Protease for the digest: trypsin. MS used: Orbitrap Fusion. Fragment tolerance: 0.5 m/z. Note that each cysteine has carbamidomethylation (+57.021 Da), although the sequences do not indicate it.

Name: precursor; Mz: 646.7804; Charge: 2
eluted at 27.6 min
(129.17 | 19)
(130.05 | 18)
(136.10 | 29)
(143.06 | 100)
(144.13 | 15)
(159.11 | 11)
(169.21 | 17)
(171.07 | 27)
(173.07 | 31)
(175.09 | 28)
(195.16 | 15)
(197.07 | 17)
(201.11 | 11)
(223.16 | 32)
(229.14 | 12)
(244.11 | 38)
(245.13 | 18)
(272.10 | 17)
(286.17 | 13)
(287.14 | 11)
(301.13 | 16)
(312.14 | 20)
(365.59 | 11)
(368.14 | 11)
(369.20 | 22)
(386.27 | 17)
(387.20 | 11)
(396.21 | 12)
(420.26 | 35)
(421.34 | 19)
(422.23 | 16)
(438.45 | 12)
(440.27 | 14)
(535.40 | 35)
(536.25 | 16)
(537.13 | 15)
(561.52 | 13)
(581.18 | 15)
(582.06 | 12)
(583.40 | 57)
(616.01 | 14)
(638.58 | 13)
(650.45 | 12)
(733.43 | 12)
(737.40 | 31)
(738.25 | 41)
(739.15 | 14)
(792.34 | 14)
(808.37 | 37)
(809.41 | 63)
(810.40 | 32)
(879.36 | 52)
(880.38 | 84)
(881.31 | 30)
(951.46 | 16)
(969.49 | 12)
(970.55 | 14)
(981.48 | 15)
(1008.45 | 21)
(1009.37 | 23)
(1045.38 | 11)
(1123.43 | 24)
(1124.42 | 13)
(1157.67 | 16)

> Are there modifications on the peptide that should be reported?
No modifications to list.

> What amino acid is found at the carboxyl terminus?
Arginine [R].

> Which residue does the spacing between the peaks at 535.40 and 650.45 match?
Between the peaks lies a gap of 115.05, matching aspartate (D), for which the residue mass is 115.03.

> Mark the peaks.
143.06 = a2; 171.07 = b2; 175.09 = y1; 272.10 = y2-NH3; 286.17 = b3; 369.20 = y6^2; 386.27 = a5; 396.21 = b5-H2O; 420.26 = y3; 440.27 = y8^2; 535.40 = y4; 536.25 = y4 iso1; 650.45 = y5; 737.40 = y6; 808.37 = y7; 879.36 = y8

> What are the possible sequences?
GLDGAAASDDMNR - 99%

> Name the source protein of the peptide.
Cobaltochelatase, CobN subunit (cobN, A0QZ17), residues 1018 to 1030.

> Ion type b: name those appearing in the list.
b2 and b3.

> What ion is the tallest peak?
The ion a2 accounts for m/z 143.06: the first 2 residues (GL), charge 1+, minus CO.

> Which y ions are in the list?
y1, y3, y4, y5, y6, y7 and y8.